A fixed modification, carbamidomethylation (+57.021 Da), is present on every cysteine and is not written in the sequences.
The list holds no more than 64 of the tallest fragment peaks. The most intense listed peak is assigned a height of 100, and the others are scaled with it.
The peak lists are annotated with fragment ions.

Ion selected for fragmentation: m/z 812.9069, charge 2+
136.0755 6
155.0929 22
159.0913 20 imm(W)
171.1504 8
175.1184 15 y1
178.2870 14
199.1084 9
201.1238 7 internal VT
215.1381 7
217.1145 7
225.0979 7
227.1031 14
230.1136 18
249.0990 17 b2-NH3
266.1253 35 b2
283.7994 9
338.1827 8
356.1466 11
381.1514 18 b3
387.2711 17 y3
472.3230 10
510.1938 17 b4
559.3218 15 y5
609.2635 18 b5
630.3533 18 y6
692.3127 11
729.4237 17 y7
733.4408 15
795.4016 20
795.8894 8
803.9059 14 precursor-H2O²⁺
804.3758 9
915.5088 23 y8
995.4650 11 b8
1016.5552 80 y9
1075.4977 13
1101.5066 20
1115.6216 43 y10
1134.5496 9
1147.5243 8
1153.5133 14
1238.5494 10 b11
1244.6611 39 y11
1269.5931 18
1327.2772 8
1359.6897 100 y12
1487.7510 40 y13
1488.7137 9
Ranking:
1. HQDEVTWVAGDVIR (99%)
Modified residues: none; Formula: C71H109N21O23; Precursor error: -0.8 ppm; Matched intensity: 65%; Bonds covered: 11 of 13; Protein's organism: Mus musculus

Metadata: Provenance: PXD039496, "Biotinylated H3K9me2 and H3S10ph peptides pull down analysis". The analysed material came from Mus musculus. Mouse spermatogonial stem cells were differentiated in vitro for 48 h by co-culture with testicular somatic cells, and lysates were used for pull-down with biotinylated histone H3 peptides. Unmodified H3, H3K9me2 and H3S10ph peptide baits (three replicates each) were compared to identify modification-specific binding proteins. Experimental condition: strain: EGFP-SSC cell line; material: spermatogonial stem cell lysate; treatment: H3K9me2 peptide bait; time: 48 h differentiation co-culture; extract: biotin-streptavidin peptide pull-down, on-bead digest. The digesting enzyme was trypsin. MS/MS acquired on Orbitrap Fusion Lumos. Processing: isotope clusters collapsed and converted to charge 1; other peaks left as measured.